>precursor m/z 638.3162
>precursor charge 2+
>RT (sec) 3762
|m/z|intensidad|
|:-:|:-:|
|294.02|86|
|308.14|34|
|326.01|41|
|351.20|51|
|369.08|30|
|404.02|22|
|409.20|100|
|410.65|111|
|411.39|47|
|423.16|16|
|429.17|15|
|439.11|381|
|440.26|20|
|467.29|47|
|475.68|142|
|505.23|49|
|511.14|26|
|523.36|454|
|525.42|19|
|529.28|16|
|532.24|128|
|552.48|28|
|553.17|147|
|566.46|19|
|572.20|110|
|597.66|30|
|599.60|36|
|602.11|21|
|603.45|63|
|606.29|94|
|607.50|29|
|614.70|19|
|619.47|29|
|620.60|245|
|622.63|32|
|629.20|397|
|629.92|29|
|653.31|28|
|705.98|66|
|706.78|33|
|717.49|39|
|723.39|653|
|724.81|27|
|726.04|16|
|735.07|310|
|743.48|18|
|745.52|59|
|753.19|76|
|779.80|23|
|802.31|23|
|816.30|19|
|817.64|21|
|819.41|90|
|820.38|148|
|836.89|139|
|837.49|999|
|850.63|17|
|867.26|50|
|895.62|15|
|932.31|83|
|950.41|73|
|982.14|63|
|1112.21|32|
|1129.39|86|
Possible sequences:
1. [Gln->pyro-Glu]-QTLINSINDM[Oxidation]K | 99%
Molecular formula: C53H90N14O20S
Monoisotopic mass: 1274.6177 Da
Error: +0.2 ppm
Explained intensity: 65%
Cleavages seen: 8 of 10
Measured neutral mass: 1274.618 Da
Fragment annotation: 837.49 -> y7, 723.39 -> y6, 523.36 -> y4 or y9-H2O(2+), 629.20 -> precursor-H2O(2+), 439.11 -> b4, 820.38 -> y7-NH3, 553.17 -> b5, 475.68 -> y8(2+), 532.24 -> y9(2+), 409.20 -> y3, 294.02 -> y2, 1129.39 -> b10, 932.31 -> y8-H2O, 753.19 -> b7, 950.41 -> y8, 867.26 -> b8, 505.23 -> y4-H2O, 326.01 -> b3, 308.14 -> b3-H2O, 440.26 -> b4 isotope

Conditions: Organism of origin: Nephila pilipes. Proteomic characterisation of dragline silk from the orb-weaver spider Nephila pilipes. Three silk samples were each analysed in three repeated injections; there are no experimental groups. Conditions of this sample: material: dragline silk. The sample was digested using trypsin. The mass spectrometer used for acquisition was LTQ Orbitrap. The fragment scans are low resolution (about ±0.5 m/z).